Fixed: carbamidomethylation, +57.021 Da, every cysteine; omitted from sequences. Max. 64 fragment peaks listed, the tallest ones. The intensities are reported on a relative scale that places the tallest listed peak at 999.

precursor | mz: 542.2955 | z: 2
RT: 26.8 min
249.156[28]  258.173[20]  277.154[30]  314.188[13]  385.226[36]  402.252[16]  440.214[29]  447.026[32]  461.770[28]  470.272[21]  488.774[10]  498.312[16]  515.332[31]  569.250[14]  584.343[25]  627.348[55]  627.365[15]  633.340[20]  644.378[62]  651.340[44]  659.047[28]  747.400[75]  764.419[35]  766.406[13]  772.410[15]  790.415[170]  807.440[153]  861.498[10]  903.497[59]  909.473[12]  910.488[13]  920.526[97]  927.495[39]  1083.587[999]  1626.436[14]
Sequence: YLYEIARR
Probability correct: 0.50
Competing matches: YIYEIARR [0.50]
Leucine and isoleucine cannot be told apart here.
Observed mass: 1082.576 Da
Ions assigned, taking the likeliest candidate: 402.252 (y3+), 515.332 (y4+), 258.173 (y4++), 644.378 (y5+), 807.440 (y6+), 920.526 (y7+), 277.154 (b2+), 440.214 (b3+), 569.250 (b4+), 909.473 (b7+), 314.188 (y2-NH3+), 385.226 (y3-NH3+), 498.312 (y4-NH3+), 627.365 (y5-NH3+), 790.415 (y6-NH3+), 903.497 (y7-NH3+), 249.156 (a2+), 1083.587 (precursor+)

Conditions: The sample analysed here came from Bos taurus. Digested with trypsin. Source instrument: timsTOF.